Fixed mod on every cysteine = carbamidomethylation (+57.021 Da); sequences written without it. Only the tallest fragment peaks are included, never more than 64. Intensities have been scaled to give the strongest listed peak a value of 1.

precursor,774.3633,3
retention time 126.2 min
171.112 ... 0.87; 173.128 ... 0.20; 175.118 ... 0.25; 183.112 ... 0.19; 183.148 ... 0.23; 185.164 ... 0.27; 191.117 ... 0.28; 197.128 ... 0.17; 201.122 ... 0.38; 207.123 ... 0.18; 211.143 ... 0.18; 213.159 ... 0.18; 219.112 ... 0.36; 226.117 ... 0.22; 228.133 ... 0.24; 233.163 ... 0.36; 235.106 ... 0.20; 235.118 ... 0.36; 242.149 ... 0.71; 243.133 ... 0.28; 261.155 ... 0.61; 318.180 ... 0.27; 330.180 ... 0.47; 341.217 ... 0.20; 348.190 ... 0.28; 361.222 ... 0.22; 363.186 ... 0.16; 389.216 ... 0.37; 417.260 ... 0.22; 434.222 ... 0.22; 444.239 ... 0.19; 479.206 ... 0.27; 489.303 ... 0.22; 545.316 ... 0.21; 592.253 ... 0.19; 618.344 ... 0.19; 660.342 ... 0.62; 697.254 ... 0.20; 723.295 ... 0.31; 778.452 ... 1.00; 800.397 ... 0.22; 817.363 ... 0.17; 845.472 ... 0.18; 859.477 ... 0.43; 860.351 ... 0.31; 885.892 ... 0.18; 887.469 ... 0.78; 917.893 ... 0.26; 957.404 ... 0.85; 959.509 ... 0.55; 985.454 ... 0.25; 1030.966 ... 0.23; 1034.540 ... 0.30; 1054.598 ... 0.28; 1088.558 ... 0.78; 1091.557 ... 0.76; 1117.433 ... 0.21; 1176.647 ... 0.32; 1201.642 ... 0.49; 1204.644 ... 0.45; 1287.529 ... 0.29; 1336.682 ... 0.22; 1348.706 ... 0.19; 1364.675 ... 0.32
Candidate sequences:
1) RFIQDNIFGICPHMTDDNK 99%
PTMs: only the fixed ones
Formula: C100H153N29O31S2
Backbone bonds with an ion: 12 of 18
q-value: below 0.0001
Source protein: Protein disulfide-isomerase (PDIA3, A0A671XUZ4)
Protein positions: 227-245
Species: Sparus aurata
Order not shown by the fragments: R1-I3, N6-I7, T15-D17, N18-K19
Peak assignments: 261.155 y2; 318.180 int(IFG); 389.216 int(FIQ); 417.260 b3; 444.239 b7^2+; 479.206 y8^2+; 545.316 b4; 592.253 y5; 660.342 b5; 697.254 int(PHMTDD); 723.295 y6; 859.477 a7; 860.351 y7; 887.469 b7; 957.404 y8; 1030.966 b17^2+; 1034.540 b8; 1091.557 b9; 1117.433 y9; 1176.647 a10; 1204.644 b10; 1287.529 y11; 1336.682 a11; 1364.675 b11
Probable co-eluting peptide: ISFLENNLEQLTK (2+), giving 201.122 b2; 348.190 b3; 489.303 y4; 618.344 y5; 845.472 y7; 959.509 y8; 1088.558 y9; 1201.642 y10; 1348.706 y11

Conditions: The sample comes from Sparus aurata. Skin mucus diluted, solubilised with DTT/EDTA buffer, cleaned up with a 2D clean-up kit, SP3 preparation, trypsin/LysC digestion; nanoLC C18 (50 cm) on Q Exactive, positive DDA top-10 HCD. Recorded for this sample: material: skin mucus; treatment: hypoxia. Proteins were digested with trypsin. The experiment used Q Exactive as its mass spectrometer.